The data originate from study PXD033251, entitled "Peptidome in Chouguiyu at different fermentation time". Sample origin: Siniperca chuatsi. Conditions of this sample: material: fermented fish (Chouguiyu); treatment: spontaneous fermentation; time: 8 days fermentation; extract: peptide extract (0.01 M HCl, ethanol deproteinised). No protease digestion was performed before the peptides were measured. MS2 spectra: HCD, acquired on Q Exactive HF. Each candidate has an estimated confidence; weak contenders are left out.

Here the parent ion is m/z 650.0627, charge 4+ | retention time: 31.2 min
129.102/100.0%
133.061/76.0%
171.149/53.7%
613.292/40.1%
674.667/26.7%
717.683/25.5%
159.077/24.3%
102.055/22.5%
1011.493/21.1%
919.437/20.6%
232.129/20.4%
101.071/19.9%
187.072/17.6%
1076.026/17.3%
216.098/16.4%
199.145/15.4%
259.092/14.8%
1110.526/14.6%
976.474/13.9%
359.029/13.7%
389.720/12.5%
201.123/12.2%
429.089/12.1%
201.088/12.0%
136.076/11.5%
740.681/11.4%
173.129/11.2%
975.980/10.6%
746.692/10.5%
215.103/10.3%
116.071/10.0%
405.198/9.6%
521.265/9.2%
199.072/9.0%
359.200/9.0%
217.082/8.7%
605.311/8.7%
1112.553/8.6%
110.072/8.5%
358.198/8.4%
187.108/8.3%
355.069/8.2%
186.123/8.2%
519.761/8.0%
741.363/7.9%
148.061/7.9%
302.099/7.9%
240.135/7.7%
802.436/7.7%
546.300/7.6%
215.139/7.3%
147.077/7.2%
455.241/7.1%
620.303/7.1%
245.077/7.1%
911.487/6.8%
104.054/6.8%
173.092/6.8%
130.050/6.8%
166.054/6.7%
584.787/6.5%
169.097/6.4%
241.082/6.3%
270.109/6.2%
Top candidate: RKVQHEMEEAQERADIAESQVN
Probability: 90%
Error: -3.2 ppm
Share of listed intensity explained: 41%
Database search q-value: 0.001
Peak assignments:
129.102/100.0% [?]
133.061/76.0% [y1]
171.149/53.7% [?]
613.292/40.1% [b15+++]
674.667/26.7% [b17+++]
717.683/25.5% [b18+++]
159.077/24.3% [?]
102.055/22.5% [immonium E]
1011.493/21.1% [b17++]
919.437/20.6% [b15++]
232.129/20.4% [y2]
101.071/19.9% [immonium Q]
187.072/17.6% [?]
1076.026/17.3% [b18++]
216.098/16.4% [?]
199.145/15.4% [?]
259.092/14.8% [?]
1110.526/14.6% [b19-H2O++]
976.474/13.9% [b16++ 13C]
359.029/13.7% [?]
389.720/12.5% [b6++]
201.123/12.2% [?]
429.089/12.1% [?]
201.088/12.0% [?]
136.076/11.5% [?]
740.681/11.4% [?]
173.129/11.2% [?]
975.980/10.6% [b16++]
746.692/10.5% [b19+++]
215.103/10.3% [y2-NH3]
116.071/10.0% [?]
405.198/9.6% [?]
521.265/9.2% [?]
199.072/9.0% [?]
359.200/9.0% [?]
217.082/8.7% [?]
605.311/8.7% [?]
1112.553/8.6% [?]
110.072/8.5% [immonium H]
358.198/8.4% [?]
187.108/8.3% [?]
355.069/8.2% [?]
186.123/8.2% [?]
519.761/8.0% [b8++]
741.363/7.9% [?]
148.061/7.9% [?]
302.099/7.9% [?]
240.135/7.7% [?]
802.436/7.7% [?]
546.300/7.6% [?]
215.139/7.3% [?]
147.077/7.2% [?]
455.241/7.1% [b7++]
620.303/7.1% [?]
245.077/7.1% [?]
911.487/6.8% [?]
104.054/6.8% [immonium M]
173.092/6.8% [?]
130.050/6.8% [?]
166.054/6.7% [?]
584.787/6.5% [?]
169.097/6.4% [?]
241.082/6.3% [?]
270.109/6.2% [?]